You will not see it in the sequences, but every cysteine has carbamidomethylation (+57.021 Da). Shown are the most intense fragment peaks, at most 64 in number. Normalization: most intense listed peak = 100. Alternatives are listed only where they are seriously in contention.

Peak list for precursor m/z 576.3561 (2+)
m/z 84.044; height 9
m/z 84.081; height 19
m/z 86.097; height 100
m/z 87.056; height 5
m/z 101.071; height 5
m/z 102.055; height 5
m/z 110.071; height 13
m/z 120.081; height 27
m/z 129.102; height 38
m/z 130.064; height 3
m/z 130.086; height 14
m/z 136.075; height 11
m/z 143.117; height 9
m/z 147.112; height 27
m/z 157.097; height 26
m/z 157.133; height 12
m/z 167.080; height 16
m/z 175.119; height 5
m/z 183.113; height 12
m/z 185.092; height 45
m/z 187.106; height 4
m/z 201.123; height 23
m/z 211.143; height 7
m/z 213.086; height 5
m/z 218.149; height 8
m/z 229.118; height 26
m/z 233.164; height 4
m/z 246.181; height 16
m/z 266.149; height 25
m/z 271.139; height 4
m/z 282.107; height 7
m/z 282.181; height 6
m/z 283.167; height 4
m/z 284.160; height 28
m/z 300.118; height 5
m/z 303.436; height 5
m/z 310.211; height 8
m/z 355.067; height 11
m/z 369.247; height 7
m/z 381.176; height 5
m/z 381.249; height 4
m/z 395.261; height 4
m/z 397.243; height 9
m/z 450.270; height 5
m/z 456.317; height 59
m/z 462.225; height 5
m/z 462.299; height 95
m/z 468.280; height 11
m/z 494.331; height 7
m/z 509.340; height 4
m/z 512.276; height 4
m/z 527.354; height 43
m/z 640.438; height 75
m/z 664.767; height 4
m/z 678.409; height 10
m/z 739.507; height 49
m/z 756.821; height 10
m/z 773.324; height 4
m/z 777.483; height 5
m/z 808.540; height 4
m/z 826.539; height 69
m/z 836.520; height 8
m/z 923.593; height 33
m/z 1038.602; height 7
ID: IDPSVLAPLVK
Confidence: 99%
Not ruled out: n/a
Mods: none | Explained intensity: 79% | Measured neutral mass: 1150.698 Da | Residues whose order the peaks leave open: I1-D2, P8-L9
Identified fragments: imm K-NH3 at 84.081 | imm L/I at 86.097 | y1-H2O at 129.102 | y1-NH3 at 130.086 | y1 at 147.112 | int PS-CO at 157.097 | int PS-H2O at 167.080 | int PS at 185.092 | int SV at 187.106 | a2 at 201.123 | int PL at 211.143 | int DP at 213.086 | b2 at 229.118 | y2 at 246.181 | int PSV-H2O at 266.149 | int DPS-H2O at 282.107 | int LAP at 282.181 | int PSV at 284.160 | int DPS at 300.118 | int PLV at 310.211 | int VLAP at 381.249 | int PSVL at 397.243 | y4 at 456.317 | y9++ at 462.299 | int PSVLA at 468.280 | b5 at 512.276 | y5 at 527.354 | y6 at 640.438 | y7 at 739.507 | y8 at 826.539 | y9 at 923.593

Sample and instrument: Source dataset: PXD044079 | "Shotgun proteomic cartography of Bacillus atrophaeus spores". This one is from Bacillus atrophaeus ATCC 9372. Recorded for this sample: strain: ATCC 9372; material: spores; extract: SDS-PAGE single band, trypsin digest. For digestion, trypsin was used. Data were collected on Q Exactive HF.